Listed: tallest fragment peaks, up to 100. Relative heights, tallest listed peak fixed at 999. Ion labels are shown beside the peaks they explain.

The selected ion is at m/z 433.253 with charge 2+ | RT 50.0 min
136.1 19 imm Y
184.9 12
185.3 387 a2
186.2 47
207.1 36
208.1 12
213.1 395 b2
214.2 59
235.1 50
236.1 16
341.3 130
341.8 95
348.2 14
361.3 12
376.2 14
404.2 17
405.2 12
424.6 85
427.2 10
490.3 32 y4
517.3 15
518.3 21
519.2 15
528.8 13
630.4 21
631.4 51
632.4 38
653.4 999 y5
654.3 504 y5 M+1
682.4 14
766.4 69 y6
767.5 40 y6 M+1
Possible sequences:
- VLYETLK (prob. 98%)
Modified residues: none | Monoisotopic mass: 864.4957 Da | Matched intensity: 75% | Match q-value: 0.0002 | Protein: Protochlorophyllide reductase (AB1Y20_011385, A0AB34IQG2) | Organism: Prymnesium parvum | Precursor neutral mass: 864.491 Da

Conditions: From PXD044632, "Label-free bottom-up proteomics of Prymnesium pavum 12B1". Organism(s): Prymnesium parvum. Sample details: strain: 12B1; material: lyophilized cell pellet; extract: tryptic peptides (urea/SDS lysate). Digest: trypsin. Precursors were fragmented using CID; instrument: Orbitrap Fusion. Expect fragment mass errors of up to 0.5 m/z.